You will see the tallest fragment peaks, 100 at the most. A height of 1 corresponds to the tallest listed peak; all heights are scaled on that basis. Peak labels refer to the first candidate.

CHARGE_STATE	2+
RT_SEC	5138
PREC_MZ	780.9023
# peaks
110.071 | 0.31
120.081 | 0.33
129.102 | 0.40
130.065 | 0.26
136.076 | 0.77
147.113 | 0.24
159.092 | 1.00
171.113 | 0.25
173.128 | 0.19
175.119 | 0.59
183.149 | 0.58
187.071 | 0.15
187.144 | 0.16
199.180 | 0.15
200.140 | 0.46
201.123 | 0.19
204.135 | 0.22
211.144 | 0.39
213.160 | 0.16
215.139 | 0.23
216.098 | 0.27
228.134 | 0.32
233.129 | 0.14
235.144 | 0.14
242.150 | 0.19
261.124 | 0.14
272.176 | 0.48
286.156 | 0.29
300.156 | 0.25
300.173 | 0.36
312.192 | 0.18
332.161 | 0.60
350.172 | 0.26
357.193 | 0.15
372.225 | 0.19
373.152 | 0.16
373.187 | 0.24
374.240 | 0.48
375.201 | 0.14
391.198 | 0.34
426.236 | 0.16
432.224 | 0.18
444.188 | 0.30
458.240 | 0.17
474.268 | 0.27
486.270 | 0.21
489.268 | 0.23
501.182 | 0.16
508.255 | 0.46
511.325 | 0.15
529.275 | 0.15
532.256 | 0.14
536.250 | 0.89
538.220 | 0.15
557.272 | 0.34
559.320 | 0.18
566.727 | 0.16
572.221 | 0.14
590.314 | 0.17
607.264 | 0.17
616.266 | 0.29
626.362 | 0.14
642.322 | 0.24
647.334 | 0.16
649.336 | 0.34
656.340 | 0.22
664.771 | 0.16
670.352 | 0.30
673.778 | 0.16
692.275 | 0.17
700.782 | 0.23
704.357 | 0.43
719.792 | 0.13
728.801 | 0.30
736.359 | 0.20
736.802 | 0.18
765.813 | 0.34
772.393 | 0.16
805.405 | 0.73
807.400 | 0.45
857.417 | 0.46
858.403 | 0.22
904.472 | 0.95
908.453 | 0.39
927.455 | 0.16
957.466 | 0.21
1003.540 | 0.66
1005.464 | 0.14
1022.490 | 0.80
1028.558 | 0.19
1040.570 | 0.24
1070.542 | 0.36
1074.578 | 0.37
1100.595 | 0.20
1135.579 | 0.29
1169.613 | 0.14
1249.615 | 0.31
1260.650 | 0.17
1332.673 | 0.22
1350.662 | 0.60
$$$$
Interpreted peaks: 175.12 y1+ +R, 375.20 y3+ +AE, 474.27 y4+ +V, 736.36 y6+ +FD, 807.40 y7+ +A, 908.45 y8+ +T, 1022.49 y9+ +N, 1135.58 y10+ +L, 1249.62 y11+ +N, 1350.66 y12+ +T, 211.14 b2+ +PL, 312.19 b3+ +T, 426.24 b4+ +N, 286.16 y2-H2O+, 357.19 y3-H2O+, 1005.46 y9-NH3+, 1332.67 y12-H2O+, 183.15 a2+, 772.39 precursor-NH3++, 120.08 imm F
Candidate sequences: {"PLTNLNTAFDVAER": 0.99}
Matched intensity: 22%
Backbone bonds with an ion: 10 of 13
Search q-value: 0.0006
Observed mass: 1559.790 Da
Peptide ends: one end was not made by the enzyme
Likely interfering peptide: LGEWAVVTGGTDGIGK, 2+, precursor 780.41. Ions: 147.11 y1+, 171.11 b2+, 204.14 y2+, 300.16 b3+, 374.24 y4+, 489.27 y5+, 557.27 b5+, 590.31 y6+, 647.33 y7+, 656.34 b6+, 704.36 y8+, 805.41 y9+, 904.47 y10+, 1003.54 y11+, 1074.58 y12+

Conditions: The sample derives from Mus musculus. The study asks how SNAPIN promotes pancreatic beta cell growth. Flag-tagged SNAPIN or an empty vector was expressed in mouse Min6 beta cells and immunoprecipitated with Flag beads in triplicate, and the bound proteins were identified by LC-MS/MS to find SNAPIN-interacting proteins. Recorded for this sample: strain: Min6; material: pancreatic beta cell line cells; treatment: anti-Flag pull-down; extract: Flag immunoprecipitation eluate. The digestion used trypsin. Which instrument and fragmentation? Orbitrap Fusion Lumos and HCD.